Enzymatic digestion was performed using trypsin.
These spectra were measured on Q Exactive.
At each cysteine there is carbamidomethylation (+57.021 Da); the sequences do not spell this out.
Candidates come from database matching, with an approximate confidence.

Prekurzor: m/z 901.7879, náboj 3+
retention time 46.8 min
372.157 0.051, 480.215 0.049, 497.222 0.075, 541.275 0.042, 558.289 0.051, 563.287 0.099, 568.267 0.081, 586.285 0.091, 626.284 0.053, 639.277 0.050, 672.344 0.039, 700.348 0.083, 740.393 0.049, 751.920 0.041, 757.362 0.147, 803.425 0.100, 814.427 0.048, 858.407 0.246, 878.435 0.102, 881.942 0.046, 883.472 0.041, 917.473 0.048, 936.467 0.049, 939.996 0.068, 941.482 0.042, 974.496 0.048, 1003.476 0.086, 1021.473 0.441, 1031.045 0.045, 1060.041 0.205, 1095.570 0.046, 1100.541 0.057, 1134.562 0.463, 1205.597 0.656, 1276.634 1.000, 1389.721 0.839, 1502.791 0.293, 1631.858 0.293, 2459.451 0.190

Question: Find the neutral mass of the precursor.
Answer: Mass (neutral) 2702.342 Da, computed as (m/z − 1.00728) × 3.

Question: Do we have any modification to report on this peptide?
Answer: Nope.

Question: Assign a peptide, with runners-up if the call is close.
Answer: TLADNAGLNAMEIIAALYTGHGSGNTK, very high, 99%

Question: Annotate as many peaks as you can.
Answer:
563.29: y6
700.35: y7
757.36: y8
858.41: y9
1021.47: y10
1134.56: y11
1205.60: y12
1276.63: y13
1389.72: y14
1502.79: y15
751.92: y15^2
1631.86: y16
881.94: y17^2
917.47: y18^2
974.50: y19^2
1031.05: y20^2
586.29: b6
941.48: b10
1003.48: y10-18
568.27: b6-18
626.28: b7-17
558.29: a6

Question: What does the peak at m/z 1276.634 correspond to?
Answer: At m/z 1276.634 the ion is y13, which denotes the last 13 residues (AALYTGHGSGNTK), charge 1+.

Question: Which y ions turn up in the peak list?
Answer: y6, y7, y8, y9, y10, y11, y12, y13, y14, y15, y16, y17, y18, y19 and y20.